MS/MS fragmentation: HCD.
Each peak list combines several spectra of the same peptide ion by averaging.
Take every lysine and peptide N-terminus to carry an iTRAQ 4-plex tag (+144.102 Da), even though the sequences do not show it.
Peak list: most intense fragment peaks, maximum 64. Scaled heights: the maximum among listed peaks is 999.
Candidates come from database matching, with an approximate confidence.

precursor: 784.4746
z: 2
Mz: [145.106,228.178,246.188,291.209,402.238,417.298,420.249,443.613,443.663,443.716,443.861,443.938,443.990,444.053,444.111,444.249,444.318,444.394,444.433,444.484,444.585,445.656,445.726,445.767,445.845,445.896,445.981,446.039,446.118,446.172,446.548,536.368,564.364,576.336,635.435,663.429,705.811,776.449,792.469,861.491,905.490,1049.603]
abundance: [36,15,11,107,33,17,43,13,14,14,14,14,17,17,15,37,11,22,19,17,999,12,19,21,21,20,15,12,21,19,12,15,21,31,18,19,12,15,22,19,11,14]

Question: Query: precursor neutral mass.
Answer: (m/z − 1.00728) × 2 = 1566.935 Da.

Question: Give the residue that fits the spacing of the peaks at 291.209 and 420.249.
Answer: The step is 129.040; glutamate (E) has residue mass 129.043 and matches it.

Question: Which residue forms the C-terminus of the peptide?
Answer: Lysine, written K.

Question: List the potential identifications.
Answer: KFVESLGVEK (0.99)

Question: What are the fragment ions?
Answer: 145.106 whole tag; 291.209 y1; 402.238 y2-H2O; 417.298 b1; 420.249 y2; 536.368 a2; 564.364 b2; 576.336 y4; 635.435 a3; 663.429 b3; 776.449 y6; 792.469 b4; 861.491 b5-H2O; 905.490 y7; 1049.603 b7

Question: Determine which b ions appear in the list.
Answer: b1, b2, b3, b4 and b7.

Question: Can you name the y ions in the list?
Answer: y1, y2, y4, y6 and y7.